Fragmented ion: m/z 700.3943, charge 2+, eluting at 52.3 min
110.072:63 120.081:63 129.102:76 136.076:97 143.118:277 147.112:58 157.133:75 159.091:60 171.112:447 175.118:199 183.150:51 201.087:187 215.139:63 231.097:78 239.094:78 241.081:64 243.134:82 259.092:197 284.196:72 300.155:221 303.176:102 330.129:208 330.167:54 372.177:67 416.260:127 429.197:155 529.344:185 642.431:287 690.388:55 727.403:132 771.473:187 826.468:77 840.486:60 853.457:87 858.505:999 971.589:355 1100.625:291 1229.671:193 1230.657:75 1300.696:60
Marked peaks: 143.12 -> a2+, 171.11 -> b2+, 175.12 -> y1+, 201.09 -> internal AE, 215.14 -> internal EI-CO, 231.10 -> internal EE-CO, 241.08 -> internal EE-H2O, 243.13 -> internal EI, 259.09 -> internal EE, 300.16 -> b3+, 303.18 -> y2+, 330.13 -> internal AEE, 330.17 -> internal EIS, 372.18 -> internal EEI, 416.26 -> y3+, 429.20 -> b4+, 529.34 -> y4+, 642.43 -> y5+, 771.47 -> y6+, 840.49 -> y7-H2O+, 858.51 -> y7+, 971.59 -> y8+, 1100.63 -> y9+, 1229.67 -> y10+, 1300.70 -> y11+
First choice: VAEEISEILLQR - 0.99
Mods: none
Formula: C61H106N16O21
Calculated monoisotopic mass: 1398.7718 Da
Precursor mass error: +1.6 ppm
Matched intensity: 82%
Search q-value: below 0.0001
Measured neutral mass: 1398.774 Da
Residues whose order the peaks leave open: none

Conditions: Protease: trypsin. The spectra come from Q Exactive, and fragmentation was by HCD.